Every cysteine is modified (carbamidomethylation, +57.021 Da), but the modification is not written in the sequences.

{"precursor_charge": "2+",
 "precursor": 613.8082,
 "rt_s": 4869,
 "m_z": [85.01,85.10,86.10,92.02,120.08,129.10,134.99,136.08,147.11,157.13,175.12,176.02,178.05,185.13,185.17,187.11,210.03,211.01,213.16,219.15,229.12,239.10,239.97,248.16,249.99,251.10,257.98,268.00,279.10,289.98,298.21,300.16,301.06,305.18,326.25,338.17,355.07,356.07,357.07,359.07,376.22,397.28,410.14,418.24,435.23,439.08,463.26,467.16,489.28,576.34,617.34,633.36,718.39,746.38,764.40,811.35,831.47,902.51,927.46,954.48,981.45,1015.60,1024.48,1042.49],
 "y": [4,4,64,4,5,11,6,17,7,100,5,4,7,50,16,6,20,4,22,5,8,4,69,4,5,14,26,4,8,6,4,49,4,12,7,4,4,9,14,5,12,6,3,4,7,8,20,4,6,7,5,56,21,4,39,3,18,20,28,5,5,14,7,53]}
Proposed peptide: ALDYMGLSAGTK
Chance of being right: 0.99
PTMs: none
Chemical formula: C53H87N13O18S
Explained intensity: 59%
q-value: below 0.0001
Observed mass: 1225.602 Da
Residues the ladder does not order: A1-L2
Annotation:
imm(L/I) 86.10
y1-H2O 129.10
imm(Y) 136.08
y1 147.11
a2 157.13
b2 185.13
int. LD 229.12
y2 248.16
int. DY-CO 251.10
int. DY 279.10
b3 300.16
y3 305.18
y4 376.22
int. DYM 410.14
y5 463.26
int. DYMG 467.16
y6 576.34
y7 633.36
y8-H2O 746.38
y8 764.40
y9 927.46
y10-H2O 1024.48
y10 1042.49
Probable co-eluting peptide: VLLALTQAGVSR, charge 2, m/z 614.37; its peaks: y1 175.12, b2 213.16, b3 326.25, b4 397.28, y4 418.24, y5 489.28, y6 617.34, y7 718.39, y8 831.47, y9 902.51, y10 1015.60

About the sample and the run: Cleaved with trypsin. The peptides were measured on Q Exactive.